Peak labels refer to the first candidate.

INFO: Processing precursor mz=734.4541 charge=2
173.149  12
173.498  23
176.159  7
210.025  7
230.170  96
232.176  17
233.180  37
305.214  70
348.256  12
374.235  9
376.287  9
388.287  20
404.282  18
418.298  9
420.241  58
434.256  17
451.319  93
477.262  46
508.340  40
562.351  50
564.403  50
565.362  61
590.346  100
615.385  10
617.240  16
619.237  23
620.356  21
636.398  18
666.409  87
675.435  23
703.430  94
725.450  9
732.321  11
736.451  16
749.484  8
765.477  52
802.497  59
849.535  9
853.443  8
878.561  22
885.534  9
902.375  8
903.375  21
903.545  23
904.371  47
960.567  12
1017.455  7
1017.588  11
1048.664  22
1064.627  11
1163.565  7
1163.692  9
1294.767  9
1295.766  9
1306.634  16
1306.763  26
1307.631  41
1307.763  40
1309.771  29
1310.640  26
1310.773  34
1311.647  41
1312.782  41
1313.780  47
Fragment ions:
m/z 451.319: y1 +K[+304.2071]
m/z 508.340: y2 +G
m/z 565.362: y3 +G
m/z 666.409: y4 +T
m/z 765.477: y5 +V
m/z 878.561: y6 +I
m/z 1048.664: y8 +GL
m/z 420.241: b1 +[+304.2071]-D
m/z 477.262: b2 +G
m/z 590.346: b3 +L
m/z 703.430: b4 +I
m/z 802.497: b5 +V
m/z 903.545: b6 +T
m/z 960.567: b7 +G
m/z 1017.588: b8 +G
m/z 374.235: y5-H2O++
m/z 885.534: b6-H2O
m/z 562.351: a3
m/z 675.435: a4
m/z 725.450: prec-H2O++
m/z 305.214: intact tag
First choice: [+304.2071]-DGLIVTGGK[+304.2071]
Est. probability: 0.99
Modifications: a TMTpro tag on the N-terminus and a TMTpro tag on K9
Calculated mass: 1466.8954 Da
Bonds covered: 8 of 8
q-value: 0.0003
Order taken from the database: none

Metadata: Sampled organism(s): Rattus norvegicus. Sample details: material: whole brain. Cleavage enzyme: trypsin. Acquired on Orbitrap Fusion with HCD.